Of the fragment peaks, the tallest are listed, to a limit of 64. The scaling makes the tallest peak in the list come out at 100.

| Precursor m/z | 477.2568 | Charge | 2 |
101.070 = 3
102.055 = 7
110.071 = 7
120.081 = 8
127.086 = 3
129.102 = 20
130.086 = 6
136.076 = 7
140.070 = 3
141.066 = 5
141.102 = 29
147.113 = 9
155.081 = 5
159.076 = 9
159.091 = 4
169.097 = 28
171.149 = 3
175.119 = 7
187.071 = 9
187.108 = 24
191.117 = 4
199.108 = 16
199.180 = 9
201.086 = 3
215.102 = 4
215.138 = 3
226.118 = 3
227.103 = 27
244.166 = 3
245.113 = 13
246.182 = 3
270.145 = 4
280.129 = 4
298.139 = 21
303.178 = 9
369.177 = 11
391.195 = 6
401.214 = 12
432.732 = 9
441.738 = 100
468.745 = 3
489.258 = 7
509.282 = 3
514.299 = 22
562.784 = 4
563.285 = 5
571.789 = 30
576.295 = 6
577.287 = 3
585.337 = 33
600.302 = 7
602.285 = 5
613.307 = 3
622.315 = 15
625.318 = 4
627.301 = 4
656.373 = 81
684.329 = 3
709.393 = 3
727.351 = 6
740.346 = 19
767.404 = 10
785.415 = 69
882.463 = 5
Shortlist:
1. APEAALRPE, confident
Modified residues: none; Formula: C41H68N12O14; Calculated monoisotopic mass: 952.4978 Da; Intensity explained: 61%; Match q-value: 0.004; Stretches of unproven order: P8-E9
Assignments:
245.113,y2
401.214,y3
514.299,y4
585.337,y5
656.373,y6
785.415,y7
882.463,y8
441.738,y8^2
169.097,b2
298.139,b3
369.177,b4
709.393,b7
227.103,y2-H2O
767.404,y7-H2O
432.732,y8-H2O^2
280.129,b3-H2O
141.102,a2
270.145,a3
468.745,p-NH3^2
201.086,internal-EA
102.055,immonium E

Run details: Sample conditions: run type: standard; material: synthetic tryptic peptide pool. The instrument was Orbitrap Fusion ETD, and the fragmentation method was HCD. The sample consists of synthetic peptides.